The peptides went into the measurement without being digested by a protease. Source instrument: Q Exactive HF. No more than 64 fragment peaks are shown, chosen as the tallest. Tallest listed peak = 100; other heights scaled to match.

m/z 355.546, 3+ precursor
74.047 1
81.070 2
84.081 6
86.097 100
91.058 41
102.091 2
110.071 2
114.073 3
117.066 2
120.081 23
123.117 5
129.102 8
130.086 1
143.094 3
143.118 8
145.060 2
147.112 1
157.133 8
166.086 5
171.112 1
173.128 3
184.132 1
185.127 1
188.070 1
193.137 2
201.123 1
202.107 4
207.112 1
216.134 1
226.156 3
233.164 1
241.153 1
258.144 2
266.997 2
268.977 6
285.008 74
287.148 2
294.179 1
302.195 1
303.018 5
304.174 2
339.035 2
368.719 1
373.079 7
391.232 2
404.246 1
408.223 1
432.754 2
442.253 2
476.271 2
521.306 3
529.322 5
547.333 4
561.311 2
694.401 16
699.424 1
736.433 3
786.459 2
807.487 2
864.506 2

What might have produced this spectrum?
ISGIFRPKF
Assignment confidence: almost certain

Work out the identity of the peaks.
86.097 [imm L/I], 120.081 [imm F], 694.401 [y5], 143.118 [internal GI-CO], 84.081 [imm K-NH3], 529.322 [y4-H2O], 166.086 [y1], 547.333 [y4], 173.128 [a2], 226.156 [internal PK], 145.060 [internal SG], 476.271 [y8++], 117.066 [internal SG-CO], 258.144 [b3], 807.487 [y6], 864.506 [y7], 391.232 [y3], 304.174 [internal FR], 432.754 [y7++], 201.123 [b2], 294.179 [y2], 404.246 [y6++], 171.112 [internal GI]